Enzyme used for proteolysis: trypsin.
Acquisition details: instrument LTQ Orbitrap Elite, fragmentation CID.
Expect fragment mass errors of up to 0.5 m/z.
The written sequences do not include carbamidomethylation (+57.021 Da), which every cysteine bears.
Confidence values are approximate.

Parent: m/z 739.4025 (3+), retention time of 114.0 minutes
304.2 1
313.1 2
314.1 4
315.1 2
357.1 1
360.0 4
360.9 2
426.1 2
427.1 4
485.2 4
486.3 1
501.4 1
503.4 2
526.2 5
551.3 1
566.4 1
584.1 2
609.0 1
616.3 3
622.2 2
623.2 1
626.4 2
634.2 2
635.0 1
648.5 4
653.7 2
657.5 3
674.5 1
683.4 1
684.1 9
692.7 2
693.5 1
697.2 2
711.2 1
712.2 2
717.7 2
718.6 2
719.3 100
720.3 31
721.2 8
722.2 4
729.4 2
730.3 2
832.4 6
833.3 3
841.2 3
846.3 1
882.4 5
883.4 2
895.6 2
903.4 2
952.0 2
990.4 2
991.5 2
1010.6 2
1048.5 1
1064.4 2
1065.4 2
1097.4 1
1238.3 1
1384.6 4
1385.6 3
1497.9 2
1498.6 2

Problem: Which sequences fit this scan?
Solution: DVVLVDAGLKSESAIPAEQFK (99%)

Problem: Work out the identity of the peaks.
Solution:
719.3: y6
360.0: y6++
832.4: y7
990.4: y9
314.1: b3
427.1: b4
526.2: b5
712.2: b7
882.4: b9
1010.6: b10
657.5: b13++
1384.6: b14
692.7: b14++
1497.9: b15
684.1: b14-H2O++ or b14-NH3++
720.3: y6 iso1
883.4: b9 iso1
1385.6: b14 iso1